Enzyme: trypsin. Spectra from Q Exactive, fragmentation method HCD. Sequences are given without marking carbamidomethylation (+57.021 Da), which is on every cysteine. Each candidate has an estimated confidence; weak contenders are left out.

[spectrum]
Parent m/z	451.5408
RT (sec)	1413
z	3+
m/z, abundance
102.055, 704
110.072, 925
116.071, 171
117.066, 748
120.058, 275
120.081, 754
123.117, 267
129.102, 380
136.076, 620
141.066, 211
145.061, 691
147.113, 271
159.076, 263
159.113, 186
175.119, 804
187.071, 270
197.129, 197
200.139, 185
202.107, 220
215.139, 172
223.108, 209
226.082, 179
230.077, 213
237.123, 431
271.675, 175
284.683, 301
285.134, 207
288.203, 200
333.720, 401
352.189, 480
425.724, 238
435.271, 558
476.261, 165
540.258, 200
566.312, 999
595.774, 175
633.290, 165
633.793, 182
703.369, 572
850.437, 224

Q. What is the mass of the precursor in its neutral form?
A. Evaluating 3 × (m/z − 1.00728) gives 1351.601 Da.

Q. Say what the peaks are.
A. y4 (566.31) | Imm-H (110.07) | y1 (175.12) | Imm-F (120.08) | a2 (117.07) | Imm-E (102.06) | b2 (145.06) | y5 (703.37) | y3 (435.27) | y5^2 (352.19) | internal GE (187.07) | internal GE-28 (159.08) | y6^2 (425.72) | y6 (850.44) | internal ND (230.08) | internal FH (285.13) | y2 (288.20) | y8^2 (540.26) | y10^2 13C (633.79) | y9-18^2 (595.77) | y10^2 (633.29)

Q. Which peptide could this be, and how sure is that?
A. SGENDFHMFIR
Match probability: 99%
Other contenders: n/a

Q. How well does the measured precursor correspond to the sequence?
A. Calc. m/z 451.5399, error +2.0 ppm.

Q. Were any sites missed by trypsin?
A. None.